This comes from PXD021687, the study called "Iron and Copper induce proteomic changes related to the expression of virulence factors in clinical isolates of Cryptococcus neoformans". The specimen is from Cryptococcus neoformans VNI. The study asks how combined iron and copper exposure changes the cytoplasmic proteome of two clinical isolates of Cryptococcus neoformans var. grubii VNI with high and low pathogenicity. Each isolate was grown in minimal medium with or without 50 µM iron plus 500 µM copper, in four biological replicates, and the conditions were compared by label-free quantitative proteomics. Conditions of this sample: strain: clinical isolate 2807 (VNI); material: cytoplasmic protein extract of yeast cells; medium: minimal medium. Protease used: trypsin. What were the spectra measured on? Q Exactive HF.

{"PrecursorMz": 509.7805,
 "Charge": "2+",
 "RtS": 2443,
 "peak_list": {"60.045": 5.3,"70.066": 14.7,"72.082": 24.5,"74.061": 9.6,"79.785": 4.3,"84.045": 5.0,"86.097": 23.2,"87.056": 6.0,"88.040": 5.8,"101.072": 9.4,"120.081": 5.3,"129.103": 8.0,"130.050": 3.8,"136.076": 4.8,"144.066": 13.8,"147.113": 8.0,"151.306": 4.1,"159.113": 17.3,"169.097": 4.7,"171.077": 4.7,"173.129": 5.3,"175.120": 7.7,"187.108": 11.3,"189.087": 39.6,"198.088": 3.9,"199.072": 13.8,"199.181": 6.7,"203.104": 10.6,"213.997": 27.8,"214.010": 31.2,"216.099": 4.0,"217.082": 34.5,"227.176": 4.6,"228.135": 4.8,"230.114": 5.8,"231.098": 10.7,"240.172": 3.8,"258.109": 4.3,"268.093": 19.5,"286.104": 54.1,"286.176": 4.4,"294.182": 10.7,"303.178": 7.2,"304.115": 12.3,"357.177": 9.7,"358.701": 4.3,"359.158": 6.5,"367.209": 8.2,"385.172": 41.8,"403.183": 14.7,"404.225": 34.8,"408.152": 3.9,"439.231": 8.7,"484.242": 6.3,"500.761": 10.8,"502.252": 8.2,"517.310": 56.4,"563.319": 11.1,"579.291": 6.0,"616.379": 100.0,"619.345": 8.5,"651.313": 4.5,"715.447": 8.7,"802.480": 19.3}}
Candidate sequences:
1. DTSVVITQR (prob. 0.99)
Formula: C42H75N13O16 | Monoisotopic mass: 1017.5455 Da | Precursor mass error: +1.0 ppm | Share of listed intensity explained: 66% | Source protein: Proteasome subunit alpha type (CNAG_04001, J9VJB8) | Organism: Cryptococcus neoformans | Neutral mass: 1017.546 Da | Order taken from the database: D1-T2
Peaks accounted for: 60.045 [imm. S] | 72.082 [imm. V] | 74.061 [imm. T] | 84.045 [imm. Q-17] | 86.097 [imm. L/I] | 88.040 [a1] | 101.072 [imm. Q] | 159.113 [int. SV-28] | 169.097 [int. SV-18] | 175.120 [y1] | 187.108 [int. SV] | 189.087 [a2] | 199.072 [b2-18] | 217.082 [b2] | 230.114 [int. TQ] | 286.104 [b3-18] | 286.176 [int. SVV] | 303.178 [y2] | 304.115 [b3] | 385.172 [b4-18] | 403.183 [b4] | 404.225 [y3] | 484.242 [b5-18] | 502.252 [b5] | 517.310 [y4] | 616.379 [y5] | 715.447 [y6] | 802.480 [y7]